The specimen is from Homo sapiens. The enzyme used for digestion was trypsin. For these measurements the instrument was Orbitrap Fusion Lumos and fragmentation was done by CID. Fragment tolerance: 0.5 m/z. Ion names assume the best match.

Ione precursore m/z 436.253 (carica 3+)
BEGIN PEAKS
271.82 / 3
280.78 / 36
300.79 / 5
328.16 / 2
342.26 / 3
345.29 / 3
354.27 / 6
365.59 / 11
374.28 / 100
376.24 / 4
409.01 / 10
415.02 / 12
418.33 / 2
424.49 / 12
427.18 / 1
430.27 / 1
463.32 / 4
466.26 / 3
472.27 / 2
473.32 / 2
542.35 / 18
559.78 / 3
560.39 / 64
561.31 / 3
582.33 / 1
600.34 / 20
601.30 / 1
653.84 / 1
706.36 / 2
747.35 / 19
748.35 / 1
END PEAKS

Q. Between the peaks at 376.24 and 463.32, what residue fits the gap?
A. Taking the difference yields 87.08, in agreement with serine (S), residue mass 87.03.

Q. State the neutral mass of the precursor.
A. 1305.737 Da, obtained as 3 × (m/z − 1.00728).

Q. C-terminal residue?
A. It is lysine (K).

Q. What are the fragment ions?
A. y1 +K[TMT6plex] at 376.24, y2 +S at 463.32, y3 +P at 560.39, y3^2 at 280.78, y4^2 +M[Oxidation] at 354.27, b2 +[TMT6plex]-LE at 472.27, b3 +Q at 600.34, b4 +M[Oxidation] at 747.35, b4^2 at 374.28, b6^2 +PS at 466.26, y3-18 at 542.35, y4-18^2 at 345.29, b4-18^2 or b4-17^2 at 365.59, y3 isotope at 561.31, b3 isotope at 601.30, b4 isotope at 748.35

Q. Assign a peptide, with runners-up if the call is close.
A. [TMT6plex]-LEQM[Oxidation]PSK[TMT6plex], probability 0.99

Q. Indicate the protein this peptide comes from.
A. Poly [ADP-ribose] polymerase 1 (PARP1, P09874), residues 601 to 607.

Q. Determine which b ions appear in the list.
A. b2, b3, b4 and b6.

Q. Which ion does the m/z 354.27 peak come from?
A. m/z 354.27 is due to y4^2, that is, the last 4 residues (MPSK), charge 2+.

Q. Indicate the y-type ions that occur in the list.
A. y1, y2, y3 and y4.